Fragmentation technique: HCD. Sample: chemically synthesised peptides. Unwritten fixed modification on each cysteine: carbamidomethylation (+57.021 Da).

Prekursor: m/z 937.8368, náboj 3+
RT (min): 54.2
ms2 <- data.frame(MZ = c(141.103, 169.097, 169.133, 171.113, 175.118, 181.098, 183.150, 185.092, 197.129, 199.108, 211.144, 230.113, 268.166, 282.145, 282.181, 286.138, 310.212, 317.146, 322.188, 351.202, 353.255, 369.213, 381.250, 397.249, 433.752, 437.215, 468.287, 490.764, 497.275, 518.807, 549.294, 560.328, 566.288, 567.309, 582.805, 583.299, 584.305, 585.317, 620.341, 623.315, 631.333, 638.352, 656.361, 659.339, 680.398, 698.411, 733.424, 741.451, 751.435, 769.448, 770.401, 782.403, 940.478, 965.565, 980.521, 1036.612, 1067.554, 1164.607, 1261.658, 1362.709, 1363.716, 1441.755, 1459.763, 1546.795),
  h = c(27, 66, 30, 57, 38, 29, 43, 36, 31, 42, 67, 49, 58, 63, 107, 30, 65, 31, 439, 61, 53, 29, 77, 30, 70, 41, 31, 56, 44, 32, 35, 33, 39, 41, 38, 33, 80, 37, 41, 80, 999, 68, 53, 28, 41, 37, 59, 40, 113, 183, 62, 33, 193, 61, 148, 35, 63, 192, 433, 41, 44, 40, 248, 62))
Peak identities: y1 at 175.118 | y2 at 322.188 | y3 at 437.215 | y5 at 623.315 | y8 at 980.521 | y8(2+) at 490.764 | y9 at 1067.554 | y10 at 1164.607 | y10(2+) at 582.805 | y11 at 1261.658 | y11(2+) at 631.333 | y12 at 1362.709 | y13 at 1459.763 | y14 at 1546.795 | b2 at 169.097 | b3 at 282.181 | b4 at 381.250 | b5 at 468.287 | b7 at 656.361 | b8 at 769.448 | b10 at 965.565 | b11 at 1036.612 | y13-18 at 1441.755 | b7-18 at 638.352 | b8-18 at 751.435 | a2 at 141.103 | a4 at 353.255 | a8 at 741.451 | PV-28 internal at 169.133 | VA internal at 171.113 | PT-18 internal at 181.098 | PL-28 internal at 183.150 | SP internal at 185.092 | PV internal at 197.129 | PT internal at 199.108 | PL internal at 211.144 | TQ internal at 230.113 | PVA internal at 268.166 | PPS internal at 282.145 | SPT internal at 286.138 | PLV internal at 310.212 | TQS internal at 317.146 | PVAT internal at 369.213 | PVATQ internal at 497.275 | PVATQS internal at 584.305 | PLFSVD internal at 659.339 | y12+i at 1363.716
Assignment: APLVSSTLPVATQSPTPPSPLFSVDFR
ID confidence: 99%
PTMs: none | Chemical formula: C129H203N31O39 | Measured neutral mass: 2810.489 Da | Order not fixed by the main ion series: A1-P2, S6-T7, P9-V10, T12-Q13, P20-F22, S23-V24